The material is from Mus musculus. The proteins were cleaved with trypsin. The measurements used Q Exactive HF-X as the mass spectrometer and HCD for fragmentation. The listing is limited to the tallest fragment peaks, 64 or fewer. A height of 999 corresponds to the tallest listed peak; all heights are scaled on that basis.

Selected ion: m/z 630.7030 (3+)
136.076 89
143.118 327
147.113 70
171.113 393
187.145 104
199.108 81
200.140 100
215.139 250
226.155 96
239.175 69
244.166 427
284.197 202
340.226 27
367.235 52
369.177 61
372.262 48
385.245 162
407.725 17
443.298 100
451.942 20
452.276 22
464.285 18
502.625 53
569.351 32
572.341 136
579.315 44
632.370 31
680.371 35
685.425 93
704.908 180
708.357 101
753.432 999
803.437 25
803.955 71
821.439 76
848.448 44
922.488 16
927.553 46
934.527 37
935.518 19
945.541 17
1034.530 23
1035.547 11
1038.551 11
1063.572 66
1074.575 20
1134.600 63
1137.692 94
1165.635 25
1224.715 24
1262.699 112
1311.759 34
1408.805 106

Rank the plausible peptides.
GLLTPPSSPLELLEAKPK, probability 0.99

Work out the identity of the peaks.
y1 147.113, y2 244.166, y3 372.262, y4 443.298, y5 572.341, y6 685.425, y8 927.553, y8++ 464.285, y10 1137.692, y10++ 569.351, y11 1224.715, y12 1311.759, y13 1408.805, y13++ 704.908, y14++ 753.432, y15++ 803.955, b2 171.113, b3 284.197, b4 385.245, y2-H2O 226.155, b4-H2O 367.235, b10-H2O 945.541, b11-H2O 1074.575, a2 143.118, internal-LT-CO 187.145, internal-TP 199.108, internal-AK 200.140, internal-LT 215.139, internal-PPSS 369.177, internal-PPSSPL 579.315

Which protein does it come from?
Krueppel-like factor 2 (Klf2, Q60843), residues 240 to 257; it is shared, with other genes numbering 1.

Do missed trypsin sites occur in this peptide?
None were missed.